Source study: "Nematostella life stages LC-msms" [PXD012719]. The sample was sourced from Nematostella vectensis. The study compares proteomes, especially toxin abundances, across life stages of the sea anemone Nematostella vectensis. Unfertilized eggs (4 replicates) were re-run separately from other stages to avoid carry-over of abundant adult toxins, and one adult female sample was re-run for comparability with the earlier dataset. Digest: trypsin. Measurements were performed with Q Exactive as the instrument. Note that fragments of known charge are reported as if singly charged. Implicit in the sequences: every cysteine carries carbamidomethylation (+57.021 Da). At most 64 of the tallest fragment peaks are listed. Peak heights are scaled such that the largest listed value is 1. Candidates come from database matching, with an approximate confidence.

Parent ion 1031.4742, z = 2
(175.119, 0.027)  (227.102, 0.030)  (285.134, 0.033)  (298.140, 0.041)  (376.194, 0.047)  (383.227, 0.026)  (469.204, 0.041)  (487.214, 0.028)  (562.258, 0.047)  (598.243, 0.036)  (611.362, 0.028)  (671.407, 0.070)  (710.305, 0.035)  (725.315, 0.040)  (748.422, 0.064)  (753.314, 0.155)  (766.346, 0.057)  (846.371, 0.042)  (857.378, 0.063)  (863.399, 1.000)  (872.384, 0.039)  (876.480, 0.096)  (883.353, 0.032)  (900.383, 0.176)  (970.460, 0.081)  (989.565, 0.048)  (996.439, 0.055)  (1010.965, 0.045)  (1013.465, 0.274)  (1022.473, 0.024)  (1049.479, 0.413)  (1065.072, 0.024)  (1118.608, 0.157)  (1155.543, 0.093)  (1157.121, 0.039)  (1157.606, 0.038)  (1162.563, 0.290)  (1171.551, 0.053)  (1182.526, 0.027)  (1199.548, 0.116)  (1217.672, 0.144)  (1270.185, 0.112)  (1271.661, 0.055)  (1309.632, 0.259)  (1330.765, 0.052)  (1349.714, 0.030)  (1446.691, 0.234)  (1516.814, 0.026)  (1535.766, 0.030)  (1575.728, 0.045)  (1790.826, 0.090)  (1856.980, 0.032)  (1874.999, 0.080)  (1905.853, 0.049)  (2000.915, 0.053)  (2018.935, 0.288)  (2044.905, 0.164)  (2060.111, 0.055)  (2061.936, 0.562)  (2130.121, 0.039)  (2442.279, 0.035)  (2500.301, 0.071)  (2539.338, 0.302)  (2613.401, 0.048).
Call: [Carbamyl]-LDNTEHFLWPGFGENSR
Probability: 0.85
Modifications: carbamylation on the N-terminus | Theoretical neutral mass: 2060.9341 Da | Bonds covered: 12 of 16 | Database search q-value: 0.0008 | Taxon: Nematostella vectensis | Residues whose order the peaks leave open: N3-T4, G11-F12, G13-E14, N15-S16
Identified fragments: y1 at 175.119; int. HF at 285.134; y3 at 376.194; b4-H2O at 469.204; b4 at 487.214; y5 at 562.258; b5-H2O at 598.243; b6 at 753.314; y7 at 766.346; y8-NH3 at 846.371; y8 at 863.399; a7 at 872.384; b7-NH3 at 883.353; b7 at 900.383; b8-NH3 at 996.439; b8 at 1013.465; p-H2O 2+ at 1022.473; y9 at 1049.479; y10 at 1162.563; a9 at 1171.551; b9-NH3 at 1182.526; b9 at 1199.548; y11 at 1309.632; y12 at 1446.691; y13 at 1575.728; y15 at 1790.826; y16 at 1905.853; p at 2061.936